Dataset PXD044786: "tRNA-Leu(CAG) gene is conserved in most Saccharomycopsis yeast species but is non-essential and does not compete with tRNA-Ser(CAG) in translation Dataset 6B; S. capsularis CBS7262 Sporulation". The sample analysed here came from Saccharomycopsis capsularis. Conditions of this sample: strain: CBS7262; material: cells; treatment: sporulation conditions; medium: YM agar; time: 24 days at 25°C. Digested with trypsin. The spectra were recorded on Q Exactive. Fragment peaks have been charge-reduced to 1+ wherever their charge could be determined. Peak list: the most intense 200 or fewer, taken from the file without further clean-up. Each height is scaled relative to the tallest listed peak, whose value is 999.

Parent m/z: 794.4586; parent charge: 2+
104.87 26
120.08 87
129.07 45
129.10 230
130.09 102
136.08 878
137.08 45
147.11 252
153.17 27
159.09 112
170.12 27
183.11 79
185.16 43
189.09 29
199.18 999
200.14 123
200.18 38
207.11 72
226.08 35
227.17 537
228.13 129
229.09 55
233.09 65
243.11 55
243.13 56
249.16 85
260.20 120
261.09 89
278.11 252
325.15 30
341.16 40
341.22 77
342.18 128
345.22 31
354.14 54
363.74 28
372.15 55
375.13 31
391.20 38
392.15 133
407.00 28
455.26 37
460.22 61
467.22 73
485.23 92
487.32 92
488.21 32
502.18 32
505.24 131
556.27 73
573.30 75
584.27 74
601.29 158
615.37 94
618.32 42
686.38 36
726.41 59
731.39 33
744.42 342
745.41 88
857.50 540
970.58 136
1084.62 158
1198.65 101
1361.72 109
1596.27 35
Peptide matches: {"ILYNNLLEQNLLK": "firm, 99%"}
Mods: none; Calculated mass: 1586.9032 Da; Precursor mass error: -0.3 ppm; Cleavages seen: 10 of 12; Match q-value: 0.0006; Order taken from the database: N10-L11
Peak assignments: 129.10 -> y1-H2O+, 130.09 -> y1-NH3+, 136.08 -> Imm-Y, 137.08 -> Imm-Y isotope, 147.11 -> y1+, 199.18 -> a2+, 200.14 -> internal-NL-CO, 200.18 -> a2+ isotope, 227.17 -> b2+, 228.13 -> internal-NL, 229.09 -> internal-NN, 243.11 -> internal-QN, 243.13 -> internal-LE, 260.20 -> y2+, 278.11 -> internal-YN, 341.22 -> internal-NLL, 342.18 -> internal-NNL, 354.14 -> internal-EQN-H2O, 372.15 -> internal-EQN, 391.20 -> internal-LYN, 392.15 -> internal-YNN, 455.26 -> internal-NNLL, 485.23 -> internal-LEQN, 487.32 -> y4+, 505.24 -> internal-LYNN, 601.29 -> b5-NH3+, 615.37 -> y5+, 618.32 -> b5+, 726.41 -> y6-H2O+, 731.39 -> b6+, 744.42 -> y6+, 857.50 -> y7+, 970.58 -> y8+, 1084.62 -> y9+, 1198.65 -> y10+, 1361.72 -> y11+